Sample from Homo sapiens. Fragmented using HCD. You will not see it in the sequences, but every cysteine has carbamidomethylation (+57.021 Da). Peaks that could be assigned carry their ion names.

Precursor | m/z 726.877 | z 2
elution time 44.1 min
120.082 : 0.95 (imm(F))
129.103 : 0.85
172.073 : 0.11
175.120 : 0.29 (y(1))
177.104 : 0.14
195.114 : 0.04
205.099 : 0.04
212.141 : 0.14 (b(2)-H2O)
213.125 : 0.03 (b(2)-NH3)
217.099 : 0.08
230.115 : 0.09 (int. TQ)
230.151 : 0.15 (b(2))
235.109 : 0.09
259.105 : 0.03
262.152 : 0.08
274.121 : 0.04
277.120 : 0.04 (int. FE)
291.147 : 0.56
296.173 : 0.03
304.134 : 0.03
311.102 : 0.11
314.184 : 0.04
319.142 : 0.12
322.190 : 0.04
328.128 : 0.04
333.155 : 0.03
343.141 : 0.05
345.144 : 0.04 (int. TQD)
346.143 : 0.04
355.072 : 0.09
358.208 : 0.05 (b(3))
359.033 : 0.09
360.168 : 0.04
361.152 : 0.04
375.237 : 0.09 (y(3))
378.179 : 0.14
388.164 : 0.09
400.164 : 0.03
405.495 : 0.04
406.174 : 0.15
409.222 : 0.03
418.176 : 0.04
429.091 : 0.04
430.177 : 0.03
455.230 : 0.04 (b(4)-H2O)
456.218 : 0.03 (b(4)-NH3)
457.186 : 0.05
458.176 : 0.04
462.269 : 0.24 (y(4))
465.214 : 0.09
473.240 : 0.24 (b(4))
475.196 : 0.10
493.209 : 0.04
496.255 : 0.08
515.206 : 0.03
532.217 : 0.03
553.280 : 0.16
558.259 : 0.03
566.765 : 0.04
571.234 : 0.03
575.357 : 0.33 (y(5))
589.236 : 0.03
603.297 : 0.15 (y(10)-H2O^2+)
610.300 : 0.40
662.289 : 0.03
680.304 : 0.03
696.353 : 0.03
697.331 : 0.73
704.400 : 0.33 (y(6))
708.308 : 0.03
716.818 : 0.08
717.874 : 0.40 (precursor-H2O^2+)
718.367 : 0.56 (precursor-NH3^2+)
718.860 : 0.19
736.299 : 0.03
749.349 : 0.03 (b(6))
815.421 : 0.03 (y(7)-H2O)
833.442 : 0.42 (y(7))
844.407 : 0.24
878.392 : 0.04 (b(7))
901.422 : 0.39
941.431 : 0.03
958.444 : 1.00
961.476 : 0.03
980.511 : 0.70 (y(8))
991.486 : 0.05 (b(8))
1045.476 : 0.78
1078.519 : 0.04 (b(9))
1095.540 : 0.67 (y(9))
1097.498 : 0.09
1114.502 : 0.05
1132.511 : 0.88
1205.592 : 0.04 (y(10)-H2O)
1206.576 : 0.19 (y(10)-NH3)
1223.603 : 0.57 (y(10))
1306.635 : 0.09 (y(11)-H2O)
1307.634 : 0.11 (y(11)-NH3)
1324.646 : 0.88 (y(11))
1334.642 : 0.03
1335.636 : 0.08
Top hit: KTQDFEELSSIR 99%
Elemental formula: C62H101N17O23
Explained intensity: 46%
Cleavages seen: 10 of 11
Neutral mass: 1451.739 Da
Order not shown by the fragments: S10-I11